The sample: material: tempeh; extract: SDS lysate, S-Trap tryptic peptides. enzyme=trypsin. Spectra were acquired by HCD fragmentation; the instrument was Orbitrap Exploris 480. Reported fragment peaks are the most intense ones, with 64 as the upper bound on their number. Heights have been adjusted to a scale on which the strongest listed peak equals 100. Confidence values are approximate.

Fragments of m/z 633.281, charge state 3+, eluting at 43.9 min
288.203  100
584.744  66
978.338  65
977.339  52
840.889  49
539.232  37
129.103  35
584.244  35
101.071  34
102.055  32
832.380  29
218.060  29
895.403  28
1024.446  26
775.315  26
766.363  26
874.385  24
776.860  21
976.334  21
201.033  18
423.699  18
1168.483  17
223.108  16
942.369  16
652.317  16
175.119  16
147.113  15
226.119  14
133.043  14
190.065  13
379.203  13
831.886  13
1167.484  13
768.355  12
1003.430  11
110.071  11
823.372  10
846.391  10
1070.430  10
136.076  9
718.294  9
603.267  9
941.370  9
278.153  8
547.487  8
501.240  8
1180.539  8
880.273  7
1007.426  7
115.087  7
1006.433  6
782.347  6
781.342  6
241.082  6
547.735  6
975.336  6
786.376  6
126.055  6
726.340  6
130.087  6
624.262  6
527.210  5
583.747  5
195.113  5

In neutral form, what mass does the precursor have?
Neutral mass = 3 × (m/z − 1.00728) = 1896.821 Da.

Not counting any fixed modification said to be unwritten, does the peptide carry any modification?
Yes, it bears carbamidomethylation on C2, deamidation on N6 and carbamidomethylation on C13.

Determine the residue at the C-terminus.
Lysine, symbol K.

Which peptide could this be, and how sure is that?
  GC[+57.0215]QTRN[+0.9840]GVEENIC[+57.0215]TMK: very high

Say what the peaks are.
101.071	immonium Q
102.055	immonium E
129.103	y1-H2O
130.087	y1-NH3
133.043	immonium C(cam)
147.113	y1
190.065	a2
218.060	b2
278.153	y2
379.203	y3
501.240	internal QTRN[+0.9840]
539.232	y4
603.267	b5
652.317	y5
718.294	b6
726.340	y12(2+)
766.363	y6
775.315	b7
776.860	y13(2+)
831.886	y14-H2O(2+)
832.380	y14-NH3(2+)
840.889	y14(2+)
846.391	a8
874.385	b8
895.403	y7
1003.430	b9
1006.433	y8-H2O
1007.426	y8-NH3
1024.446	y8
1180.539	y10